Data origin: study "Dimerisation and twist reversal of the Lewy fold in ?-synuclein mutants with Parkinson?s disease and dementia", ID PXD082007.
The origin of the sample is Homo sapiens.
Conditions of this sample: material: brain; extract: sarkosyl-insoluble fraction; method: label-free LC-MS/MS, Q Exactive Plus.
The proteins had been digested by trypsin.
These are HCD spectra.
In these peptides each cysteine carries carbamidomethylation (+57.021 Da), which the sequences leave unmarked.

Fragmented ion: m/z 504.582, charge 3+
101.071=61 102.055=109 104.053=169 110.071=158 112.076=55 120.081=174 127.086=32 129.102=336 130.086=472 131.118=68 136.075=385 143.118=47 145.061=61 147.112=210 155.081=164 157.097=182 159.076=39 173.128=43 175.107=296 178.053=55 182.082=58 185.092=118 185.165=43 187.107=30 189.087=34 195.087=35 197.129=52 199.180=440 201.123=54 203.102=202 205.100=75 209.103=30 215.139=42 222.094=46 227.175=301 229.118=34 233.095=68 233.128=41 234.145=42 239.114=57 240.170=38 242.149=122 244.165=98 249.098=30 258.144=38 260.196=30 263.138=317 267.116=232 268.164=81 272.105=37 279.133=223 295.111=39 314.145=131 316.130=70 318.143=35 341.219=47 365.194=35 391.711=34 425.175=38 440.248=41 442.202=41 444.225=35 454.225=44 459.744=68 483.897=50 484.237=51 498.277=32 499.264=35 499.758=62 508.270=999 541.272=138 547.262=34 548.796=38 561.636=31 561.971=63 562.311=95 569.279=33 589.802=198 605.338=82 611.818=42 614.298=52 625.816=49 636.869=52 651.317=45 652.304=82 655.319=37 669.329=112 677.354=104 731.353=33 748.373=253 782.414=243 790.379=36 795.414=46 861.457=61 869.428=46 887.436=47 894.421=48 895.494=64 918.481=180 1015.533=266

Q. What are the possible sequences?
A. TTMYPGIADRMQK, confident, 99%

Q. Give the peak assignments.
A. immonium Q 101.071, immonium M 104.053, y1-H2O 129.102, y1-NH3 130.086, immonium Y 136.075, y1 147.112, a2 175.107, b2-H2O 185.092, b2 203.102, int. GIA 242.149, y2-NH3 258.144, int. PGI 268.164, b3-H2O 316.130, int. YPG 318.143, int. PGIAD 454.225, y8++ 459.744, y9-H2O++ 499.264, y9-NH3++ 499.758, y9++ 508.270, y4 562.311, y10++ 589.802, y11++ 655.319, y6-NH3 731.353, y6 748.373, y7 861.457, y8 918.481, y9 1015.533

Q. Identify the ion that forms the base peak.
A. m/z 508.270, ion y9++, the last 9 residues (PGIADRMQK), charge 2+.

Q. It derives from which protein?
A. Actin, cytoplasmic 2 (ACTG1, P63261), residues 303 to 315; number of other genes with the same peptide: 5.

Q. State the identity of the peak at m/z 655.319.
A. The ion observed at m/z 655.319 is y11++. It represents the last 11 residues (MYPGIADRMQK), charge 2+.